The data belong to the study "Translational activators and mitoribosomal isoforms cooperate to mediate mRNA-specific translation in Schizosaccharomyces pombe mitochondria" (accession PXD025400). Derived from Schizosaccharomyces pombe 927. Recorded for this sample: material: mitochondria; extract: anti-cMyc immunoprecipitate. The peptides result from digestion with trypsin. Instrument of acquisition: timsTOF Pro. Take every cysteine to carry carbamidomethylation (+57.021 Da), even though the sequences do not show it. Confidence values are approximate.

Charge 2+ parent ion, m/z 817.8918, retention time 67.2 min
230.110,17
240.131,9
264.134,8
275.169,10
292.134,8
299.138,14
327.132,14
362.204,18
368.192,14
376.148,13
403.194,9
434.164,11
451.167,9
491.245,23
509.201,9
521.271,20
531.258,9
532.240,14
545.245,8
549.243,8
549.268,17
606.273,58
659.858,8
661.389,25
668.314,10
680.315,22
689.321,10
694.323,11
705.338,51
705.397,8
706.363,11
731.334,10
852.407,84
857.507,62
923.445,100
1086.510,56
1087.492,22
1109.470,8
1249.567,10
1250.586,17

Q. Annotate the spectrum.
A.
275.169: y2 +QK
362.204: y3 +S
491.245: y4 +E
606.273: y5 +D
705.338: y6 +V
852.407: y7 +F
923.445: y8 +A
1086.510: y9 +Y
1249.567: y10 +Y
689.321: y11^2+ +Q
549.268: b5
680.315: y11-H2O^2+
731.334: y12-NH3^2+
240.131: b3-H2O
368.192: b4-H2O
531.258: b5-H2O
532.240: b5-NH3
694.323: b6-H2O
521.271: a5
299.138: internal YY-CO
327.132: internal YY

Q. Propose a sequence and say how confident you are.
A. GVTQYYAFVDESQK (0.99)

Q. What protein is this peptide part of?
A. Putative ATP-dependent RNA helicase ste13 (ste13, Q09181), residues 255 to 268.

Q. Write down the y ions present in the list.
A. y2, y3, y4, y5, y6, y7, y8, y9, y10 and y11.